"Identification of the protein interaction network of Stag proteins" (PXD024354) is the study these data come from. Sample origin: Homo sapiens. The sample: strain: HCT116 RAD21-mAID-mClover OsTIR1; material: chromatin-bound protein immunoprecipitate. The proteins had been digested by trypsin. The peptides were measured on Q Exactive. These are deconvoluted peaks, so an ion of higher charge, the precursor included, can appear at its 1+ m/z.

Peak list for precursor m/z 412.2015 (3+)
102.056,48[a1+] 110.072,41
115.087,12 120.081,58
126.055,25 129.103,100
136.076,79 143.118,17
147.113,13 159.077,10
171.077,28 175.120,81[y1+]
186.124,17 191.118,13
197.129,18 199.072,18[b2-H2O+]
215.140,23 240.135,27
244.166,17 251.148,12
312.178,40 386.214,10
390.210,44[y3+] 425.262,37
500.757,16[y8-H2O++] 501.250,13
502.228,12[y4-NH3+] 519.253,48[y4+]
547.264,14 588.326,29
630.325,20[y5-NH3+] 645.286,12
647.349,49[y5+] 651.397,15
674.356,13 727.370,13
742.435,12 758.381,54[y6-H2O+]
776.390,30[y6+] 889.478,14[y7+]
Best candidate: ESEIEKESQR (prob. 99%)
Modified residues: none | Molecular formula: C49H83N15O22 | Calculated mass: 1233.5837 Da | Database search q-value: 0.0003 | Source protein: ESF1 homolog (ESF1, Q9H501) | Order not shown by the fragments: E1-E3, S8-Q9